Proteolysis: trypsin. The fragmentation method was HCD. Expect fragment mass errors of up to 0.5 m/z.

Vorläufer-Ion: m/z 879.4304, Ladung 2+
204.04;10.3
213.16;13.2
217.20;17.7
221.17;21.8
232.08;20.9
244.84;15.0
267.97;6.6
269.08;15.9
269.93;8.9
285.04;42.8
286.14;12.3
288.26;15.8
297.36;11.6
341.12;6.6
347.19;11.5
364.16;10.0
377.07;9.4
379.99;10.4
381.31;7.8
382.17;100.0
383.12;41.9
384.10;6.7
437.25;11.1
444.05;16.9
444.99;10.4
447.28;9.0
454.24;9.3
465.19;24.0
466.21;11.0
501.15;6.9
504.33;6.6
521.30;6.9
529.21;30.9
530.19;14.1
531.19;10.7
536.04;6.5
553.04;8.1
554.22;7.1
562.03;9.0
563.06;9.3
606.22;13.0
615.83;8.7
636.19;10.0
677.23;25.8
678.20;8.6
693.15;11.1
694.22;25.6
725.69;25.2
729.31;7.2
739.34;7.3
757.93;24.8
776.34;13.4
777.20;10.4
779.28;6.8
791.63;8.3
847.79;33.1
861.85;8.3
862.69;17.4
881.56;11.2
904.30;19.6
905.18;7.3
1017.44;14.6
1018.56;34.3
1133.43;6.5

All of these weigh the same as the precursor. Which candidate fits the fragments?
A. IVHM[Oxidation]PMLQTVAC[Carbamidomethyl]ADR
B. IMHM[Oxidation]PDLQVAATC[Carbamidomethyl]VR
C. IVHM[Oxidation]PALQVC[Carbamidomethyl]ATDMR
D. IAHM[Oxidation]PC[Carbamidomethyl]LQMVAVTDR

Answer: B (IMHM[Oxidation]PDLQVAATC[Carbamidomethyl]VR). Matched b and y ions: 3 for A, 8 for B, 2 for C and 1 for D.

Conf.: 0.99
Matched peaks:
- y5, 606.22
- y6, 677.23
- y7, 776.34
- y8, 904.30
- y9, 1017.44
- b3, 382.17
- b4, 529.21
- b3-H2O, 364.16
- a4, 501.15
- b4 iso1, 530.19
- y6 iso1, 678.20
- y8 iso1, 905.18